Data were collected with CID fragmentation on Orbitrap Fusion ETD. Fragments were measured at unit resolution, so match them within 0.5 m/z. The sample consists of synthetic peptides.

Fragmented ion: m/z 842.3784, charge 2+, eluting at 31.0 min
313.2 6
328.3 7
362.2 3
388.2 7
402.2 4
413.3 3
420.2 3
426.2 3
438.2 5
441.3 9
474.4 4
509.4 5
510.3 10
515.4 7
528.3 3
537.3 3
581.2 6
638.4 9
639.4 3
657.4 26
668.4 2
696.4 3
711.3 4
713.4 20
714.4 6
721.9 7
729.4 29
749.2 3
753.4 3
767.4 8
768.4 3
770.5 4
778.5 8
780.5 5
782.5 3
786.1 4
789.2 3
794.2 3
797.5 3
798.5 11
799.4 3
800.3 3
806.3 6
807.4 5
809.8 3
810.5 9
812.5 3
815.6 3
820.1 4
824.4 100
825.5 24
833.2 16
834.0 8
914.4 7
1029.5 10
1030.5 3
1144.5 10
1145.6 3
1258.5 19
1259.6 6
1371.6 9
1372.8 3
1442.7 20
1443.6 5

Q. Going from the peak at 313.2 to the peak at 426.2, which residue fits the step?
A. The residue mass of leucine or isoleucine (L/I) is 113.1, which matches the gap of 113.0.

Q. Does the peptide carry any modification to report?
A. Yes. The peptide carries the following: oxidation on M11.

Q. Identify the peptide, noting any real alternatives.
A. LQALNDDFEEM(ox)NTK (99%)

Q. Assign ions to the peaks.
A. b3 (313.2); y3 (362.2); b4 (426.2); y4 (509.4); y8 2+ (515.4); y5 or b6-NH3 (638.4); y12 2+ (721.9); b7-NH3 (753.4); y6 (767.4); y6 isotope (768.4); b7 (770.5); prec-H2O 2+ (833.2); y7 (914.4); y8 (1029.5); y8 isotope (1030.5); y9 (1144.5); y9 isotope (1145.6); y10 (1258.5); y10 isotope (1259.6); y11 (1371.6); y11 isotope (1372.8); y12 (1442.7); y12 isotope (1443.6)

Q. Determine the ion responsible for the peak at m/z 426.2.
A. It is b4 at m/z 426.2: the first 4 residues (LQAL), charge 1+.

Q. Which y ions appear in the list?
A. y3, y4, y6, y7, y8, y9, y10, y11 and y12.

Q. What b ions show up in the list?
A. b3, b4 and b7.